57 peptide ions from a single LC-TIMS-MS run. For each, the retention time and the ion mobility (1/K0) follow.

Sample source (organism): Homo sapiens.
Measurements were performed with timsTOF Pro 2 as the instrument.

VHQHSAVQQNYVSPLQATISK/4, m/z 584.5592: 52.1 min, 1/K0 0.911
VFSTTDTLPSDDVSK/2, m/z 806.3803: 57.4 min, 1/K0 1.061
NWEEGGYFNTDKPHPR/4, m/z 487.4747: 46.4 min, 1/K0 0.796
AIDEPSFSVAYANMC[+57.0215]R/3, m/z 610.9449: 73.0 min, 1/K0 0.938
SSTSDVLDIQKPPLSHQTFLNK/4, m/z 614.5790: 66.7 min, 1/K0 0.958
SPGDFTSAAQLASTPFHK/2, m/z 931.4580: 69.0 min, 1/K0 1.245
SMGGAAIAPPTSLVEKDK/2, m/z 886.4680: 59.2 min, 1/K0 1.166
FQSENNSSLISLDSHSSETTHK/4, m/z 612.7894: 47.6 min, 1/K0 0.892
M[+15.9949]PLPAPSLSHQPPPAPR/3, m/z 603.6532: 52.2 min, 1/K0 0.970
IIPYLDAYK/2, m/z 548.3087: 69.1 min, 1/K0 0.901
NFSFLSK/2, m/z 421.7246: 59.0 min, 1/K0 0.787
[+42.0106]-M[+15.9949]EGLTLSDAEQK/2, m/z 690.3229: 59.7 min, 1/K0 1.011
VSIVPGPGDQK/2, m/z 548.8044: 44.9 min, 1/K0 0.888
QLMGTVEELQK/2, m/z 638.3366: 57.3 min, 1/K0 0.972
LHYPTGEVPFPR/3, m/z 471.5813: 60.5 min, 1/K0 0.798
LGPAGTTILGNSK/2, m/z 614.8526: 55.4 min, 1/K0 0.950
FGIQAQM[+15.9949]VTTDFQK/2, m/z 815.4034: 64.6 min, 1/K0 1.066
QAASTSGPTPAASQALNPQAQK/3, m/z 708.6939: 45.6 min, 1/K0 1.024
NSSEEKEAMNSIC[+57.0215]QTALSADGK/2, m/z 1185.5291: 59.2 min, 1/K0 1.323
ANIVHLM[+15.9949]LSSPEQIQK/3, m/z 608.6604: 60.9 min, 1/K0 0.866
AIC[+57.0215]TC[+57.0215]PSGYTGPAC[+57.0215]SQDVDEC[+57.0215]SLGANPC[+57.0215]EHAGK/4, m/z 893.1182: 58.3 min, 1/K0 1.065
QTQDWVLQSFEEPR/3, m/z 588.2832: 78.6 min, 1/K0 0.867
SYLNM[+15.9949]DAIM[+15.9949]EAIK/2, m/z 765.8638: 66.0 min, 1/K0 1.045
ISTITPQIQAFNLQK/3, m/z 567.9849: 76.4 min, 1/K0 0.879
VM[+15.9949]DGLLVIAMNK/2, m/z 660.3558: 75.0 min, 1/K0 0.969
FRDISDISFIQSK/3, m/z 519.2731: 67.4 min, 1/K0 0.783
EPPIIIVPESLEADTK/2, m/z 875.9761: 84.6 min, 1/K0 1.113
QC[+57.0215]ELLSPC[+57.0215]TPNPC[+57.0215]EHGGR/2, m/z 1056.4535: 50.1 min, 1/K0 1.192
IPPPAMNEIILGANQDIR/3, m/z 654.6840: 82.8 min, 1/K0 0.954
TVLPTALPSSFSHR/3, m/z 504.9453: 63.7 min, 1/K0 0.853
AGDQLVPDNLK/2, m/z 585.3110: 54.6 min, 1/K0 0.938
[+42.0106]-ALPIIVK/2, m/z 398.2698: 82.7 min, 1/K0 0.776
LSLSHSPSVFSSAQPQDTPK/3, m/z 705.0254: 57.9 min, 1/K0 0.965
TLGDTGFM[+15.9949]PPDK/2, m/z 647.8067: 52.7 min, 1/K0 0.957
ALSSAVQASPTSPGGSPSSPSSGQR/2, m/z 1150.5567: 44.9 min, 1/K0 1.226
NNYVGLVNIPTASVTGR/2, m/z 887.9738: 76.3 min, 1/K0 1.112
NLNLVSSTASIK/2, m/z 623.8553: 59.0 min, 1/K0 0.980
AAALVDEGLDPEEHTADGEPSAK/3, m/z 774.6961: 57.1 min, 1/K0 0.939
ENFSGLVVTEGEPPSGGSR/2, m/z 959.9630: 64.3 min, 1/K0 1.144
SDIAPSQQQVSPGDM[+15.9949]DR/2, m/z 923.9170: 39.7 min, 1/K0 1.107
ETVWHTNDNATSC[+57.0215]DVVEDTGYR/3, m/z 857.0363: 58.0 min, 1/K0 0.976
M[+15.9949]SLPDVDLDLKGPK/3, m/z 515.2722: 65.0 min, 1/K0 0.858
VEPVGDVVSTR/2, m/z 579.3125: 47.3 min, 1/K0 0.926
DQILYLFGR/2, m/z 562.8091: 83.3 min, 1/K0 0.905
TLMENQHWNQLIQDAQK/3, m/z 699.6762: 68.0 min, 1/K0 0.885
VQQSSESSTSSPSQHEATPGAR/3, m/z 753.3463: 26.6 min, 1/K0 0.912
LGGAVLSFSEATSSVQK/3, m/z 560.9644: 69.4 min, 1/K0 0.872
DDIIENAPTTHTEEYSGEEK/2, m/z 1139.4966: 51.3 min, 1/K0 1.233
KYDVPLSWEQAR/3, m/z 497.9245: 59.6 min, 1/K0 0.802
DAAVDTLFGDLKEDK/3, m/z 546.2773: 75.1 min, 1/K0 0.852
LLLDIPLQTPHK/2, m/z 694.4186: 74.9 min, 1/K0 1.041
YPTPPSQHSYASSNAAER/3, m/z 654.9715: 36.0 min, 1/K0 0.906
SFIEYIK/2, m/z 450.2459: 62.3 min, 1/K0 0.821
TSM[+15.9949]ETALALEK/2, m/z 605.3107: 44.4 min, 1/K0 0.951
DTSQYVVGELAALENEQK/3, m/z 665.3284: 85.9 min, 1/K0 0.972
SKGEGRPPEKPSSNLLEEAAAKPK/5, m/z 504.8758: 37.0 min, 1/K0 0.892
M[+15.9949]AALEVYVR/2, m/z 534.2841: 55.1 min, 1/K0 0.922